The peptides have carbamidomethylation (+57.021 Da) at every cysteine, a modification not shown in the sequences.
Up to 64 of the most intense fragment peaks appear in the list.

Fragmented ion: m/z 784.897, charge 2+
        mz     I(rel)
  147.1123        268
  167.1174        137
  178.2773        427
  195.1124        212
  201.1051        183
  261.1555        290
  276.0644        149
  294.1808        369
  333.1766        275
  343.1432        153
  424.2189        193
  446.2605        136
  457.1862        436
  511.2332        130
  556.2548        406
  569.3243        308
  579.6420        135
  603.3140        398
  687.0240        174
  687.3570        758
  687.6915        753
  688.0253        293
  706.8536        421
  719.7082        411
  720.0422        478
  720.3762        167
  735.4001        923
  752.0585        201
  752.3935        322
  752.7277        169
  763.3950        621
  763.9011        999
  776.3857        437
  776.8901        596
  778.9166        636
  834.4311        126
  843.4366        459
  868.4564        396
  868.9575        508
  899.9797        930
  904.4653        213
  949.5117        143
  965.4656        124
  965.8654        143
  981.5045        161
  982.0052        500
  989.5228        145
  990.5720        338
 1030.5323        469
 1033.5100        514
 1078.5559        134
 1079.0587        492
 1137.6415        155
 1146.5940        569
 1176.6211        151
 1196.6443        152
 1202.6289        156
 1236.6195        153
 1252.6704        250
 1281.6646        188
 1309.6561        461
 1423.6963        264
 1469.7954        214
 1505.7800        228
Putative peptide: [Carbamyl]-LCDFGFARIIGEK
Confidence: tentative, 40%
Other candidates: something unlisted (tentative, 60%)
Precursor neutral mass: 1567.779 Da
Ions assigned: 776.8901 precursor-NH3(2+) iso1, 776.3857 precursor-NH3(2+), 706.8536 y(12)(2+), 990.5720 y(9), 569.3243 y(10)(2+), 333.1766 y(3), 147.1123 y(1), 1252.6704 y(11), 1137.6415 y(10), 1236.6195 b(10), 446.2605 y(4)

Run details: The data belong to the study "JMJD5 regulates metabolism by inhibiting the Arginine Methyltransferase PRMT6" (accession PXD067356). Organisms in this study: Homo sapiens and Mus musculus. Sample details: genotype: JMJD5 catalytically dead mutant. Cleavage enzyme: trypsin. Mass spectrometer Orbitrap Fusion Lumos, fragmentation HCD.